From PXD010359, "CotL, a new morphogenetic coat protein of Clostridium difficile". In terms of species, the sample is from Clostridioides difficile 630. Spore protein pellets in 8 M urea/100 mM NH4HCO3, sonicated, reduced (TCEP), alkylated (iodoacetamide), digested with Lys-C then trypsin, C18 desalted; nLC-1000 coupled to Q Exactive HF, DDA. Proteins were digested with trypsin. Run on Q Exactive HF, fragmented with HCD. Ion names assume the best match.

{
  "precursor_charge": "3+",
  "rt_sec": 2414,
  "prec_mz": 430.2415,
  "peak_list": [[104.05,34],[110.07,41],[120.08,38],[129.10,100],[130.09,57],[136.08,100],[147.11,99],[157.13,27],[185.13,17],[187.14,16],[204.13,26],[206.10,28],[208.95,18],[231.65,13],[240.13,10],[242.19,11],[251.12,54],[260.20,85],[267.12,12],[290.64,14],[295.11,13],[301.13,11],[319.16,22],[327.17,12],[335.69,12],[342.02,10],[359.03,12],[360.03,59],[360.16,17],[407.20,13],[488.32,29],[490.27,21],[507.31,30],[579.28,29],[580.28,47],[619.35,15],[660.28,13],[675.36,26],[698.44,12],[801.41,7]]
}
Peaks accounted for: 104.05 M immonium; 110.07 H immonium; 120.08 b2-H2O++; 129.10 y1-H2O; 130.09 y1-NH3; 136.08 Y immonium; 147.11 y1; 240.13 b2-NH3; 242.19 y2-H2O; 260.20 y2; 267.12 internal-YM-CO; 295.11 internal-YM; 301.13 internal-HY; 327.17 b5-NH3++; 335.69 b5++; 360.16 internal-MID; 490.27 b4-NH3; 507.31 b4; 619.35 y5; 801.41 b6
Peptide: KQLHYMIDIK, probability 0.99
Modifications: none; Calculated monoisotopic mass: 1287.7009 Da; Matched intensity: 60%; Bond coverage: 5 of 9; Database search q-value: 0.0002; Order not shown by the fragments: K1-H4, I7-D8